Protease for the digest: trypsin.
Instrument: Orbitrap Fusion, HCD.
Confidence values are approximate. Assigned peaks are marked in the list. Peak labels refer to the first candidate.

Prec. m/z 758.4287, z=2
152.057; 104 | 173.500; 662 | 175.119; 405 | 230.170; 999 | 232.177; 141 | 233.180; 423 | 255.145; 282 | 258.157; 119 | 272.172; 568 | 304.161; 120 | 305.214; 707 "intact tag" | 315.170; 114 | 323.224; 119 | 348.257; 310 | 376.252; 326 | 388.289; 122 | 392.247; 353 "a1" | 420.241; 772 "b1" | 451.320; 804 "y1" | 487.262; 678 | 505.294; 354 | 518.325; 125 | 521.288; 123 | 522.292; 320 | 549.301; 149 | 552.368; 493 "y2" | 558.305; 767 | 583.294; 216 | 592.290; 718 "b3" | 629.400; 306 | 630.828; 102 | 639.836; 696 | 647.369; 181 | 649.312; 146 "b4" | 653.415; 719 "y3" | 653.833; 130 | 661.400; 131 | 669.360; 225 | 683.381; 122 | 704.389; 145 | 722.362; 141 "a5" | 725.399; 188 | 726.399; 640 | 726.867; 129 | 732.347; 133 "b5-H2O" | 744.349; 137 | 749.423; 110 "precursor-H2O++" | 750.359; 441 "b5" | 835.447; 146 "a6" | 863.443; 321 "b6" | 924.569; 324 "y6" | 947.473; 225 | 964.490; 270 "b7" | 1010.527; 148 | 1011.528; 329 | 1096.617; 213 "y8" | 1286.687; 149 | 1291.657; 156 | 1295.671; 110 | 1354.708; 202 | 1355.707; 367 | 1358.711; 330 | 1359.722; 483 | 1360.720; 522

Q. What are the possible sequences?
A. [TMTpro]-DGDGTITTK[TMTpro]
Match confidence: 0.99
Competing matches: -

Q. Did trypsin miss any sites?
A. None.

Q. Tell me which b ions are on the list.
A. b1, b3, b4, b5, b6 and b7.